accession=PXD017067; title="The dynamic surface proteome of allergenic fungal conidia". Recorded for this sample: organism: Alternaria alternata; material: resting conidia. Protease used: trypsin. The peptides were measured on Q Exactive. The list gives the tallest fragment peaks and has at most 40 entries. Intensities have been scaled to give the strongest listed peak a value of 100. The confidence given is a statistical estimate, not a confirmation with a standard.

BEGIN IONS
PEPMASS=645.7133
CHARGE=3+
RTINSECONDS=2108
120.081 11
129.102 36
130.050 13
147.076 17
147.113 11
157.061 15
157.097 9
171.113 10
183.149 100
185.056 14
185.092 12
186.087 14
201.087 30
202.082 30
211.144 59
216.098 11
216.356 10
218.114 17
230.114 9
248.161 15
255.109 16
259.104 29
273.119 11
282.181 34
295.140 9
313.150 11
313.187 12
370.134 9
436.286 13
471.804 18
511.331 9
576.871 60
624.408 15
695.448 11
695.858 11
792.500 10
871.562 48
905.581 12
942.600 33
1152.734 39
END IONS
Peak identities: {"y1 +K": 147.113, "y2 +T": 248.161, "y8": 871.562, "y8^2": 436.286, "y9 +A": 942.600, "y9^2": 471.804, "y11 +PI": 1152.734, "y11^2": 576.871, "b2 +SN": 202.082, "b3 +G": 259.104, "y1-H2O": 129.102, "y12-H2O^2": 624.408, "b2-NH3": 185.056, "b4-NH3": 370.134, "int(GQS-H2O)": 255.109, "int(GQS)": 273.119, "int(PIA)": 282.181, "int(PSK)": 313.187}
First choice: SNGQSVPIPIAPSKVVITK - good
Formula: C87H151N23O26; Theoretical neutral mass: 1934.1201 Da; Intensity explained: 52%; Bond coverage: 7 of 18; Protein: Ribosomal protein L24 (AA0117_g412, A0A177DU06); Location: 90-108; Neutral mass: 1934.118 Da; Residues the ladder does not order: S1-N2, Q4-I8, P9-I10, P12-I17